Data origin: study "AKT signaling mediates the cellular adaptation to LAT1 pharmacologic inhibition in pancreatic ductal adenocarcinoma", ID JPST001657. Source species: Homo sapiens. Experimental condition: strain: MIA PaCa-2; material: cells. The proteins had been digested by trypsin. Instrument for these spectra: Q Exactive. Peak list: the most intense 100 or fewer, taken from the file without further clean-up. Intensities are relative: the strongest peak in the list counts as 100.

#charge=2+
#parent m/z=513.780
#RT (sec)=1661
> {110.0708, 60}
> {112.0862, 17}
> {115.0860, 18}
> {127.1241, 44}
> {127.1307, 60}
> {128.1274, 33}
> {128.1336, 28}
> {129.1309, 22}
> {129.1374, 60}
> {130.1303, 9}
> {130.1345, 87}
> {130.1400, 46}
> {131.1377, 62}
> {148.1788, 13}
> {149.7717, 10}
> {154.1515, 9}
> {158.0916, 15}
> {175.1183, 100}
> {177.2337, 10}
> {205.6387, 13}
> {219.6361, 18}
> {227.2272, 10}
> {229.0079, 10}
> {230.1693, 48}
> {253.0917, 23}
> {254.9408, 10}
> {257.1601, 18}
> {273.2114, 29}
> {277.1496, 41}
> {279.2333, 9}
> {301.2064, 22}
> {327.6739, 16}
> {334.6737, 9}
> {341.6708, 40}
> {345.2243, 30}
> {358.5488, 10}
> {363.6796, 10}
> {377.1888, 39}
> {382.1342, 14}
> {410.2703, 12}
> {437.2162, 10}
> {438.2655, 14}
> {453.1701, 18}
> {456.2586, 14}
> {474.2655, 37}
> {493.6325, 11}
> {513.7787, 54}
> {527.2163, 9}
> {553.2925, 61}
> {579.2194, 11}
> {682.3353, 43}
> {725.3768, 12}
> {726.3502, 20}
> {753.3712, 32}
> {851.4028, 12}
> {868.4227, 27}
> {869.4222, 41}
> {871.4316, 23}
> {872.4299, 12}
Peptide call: (tmt)-AHDEAVR
Estimated confidence: almost certain, 98%
Monoisotopic mass: 1025.5457 Da
Explained intensity: 77%
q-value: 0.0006
Protein: Pescadillo homolog (PES1, O00541)
Taxon: Homo sapiens
Residues whose order the peaks leave open: none
Ions assigned:
- 110.0708: imm H
- 112.0862: imm R-NH3
- 127.1241: tag reporter
- 127.1307: tag reporter
- 128.1274: tag reporter
- 128.1336: tag reporter
- 129.1309: tag reporter
- 129.1374: tag reporter
- 130.1303: tag reporter
- 130.1345: tag reporter
- 130.1400: tag reporter
- 131.1377: tag reporter
- 158.0916: y1-NH3
- 175.1183: y1
- 230.1693: whole tag
- 253.0917: internal HD
- 257.1601: y2-NH3
- 273.2114: a1
- 301.2064: b1
- 341.6708: b4++
- 345.2243: y3
- 363.6796: y6++
- 377.1888: b5++
- 382.1342: internal HDE
- 410.2703: a2
- 438.2655: b2
- 453.1701: internal HDEA
- 456.2586: y4-H2O
- 474.2655: y4
- 513.7787: p++
- 553.2925: b3
- 682.3353: b4
- 725.3768: a5
- 726.3502: y6
- 753.3712: b5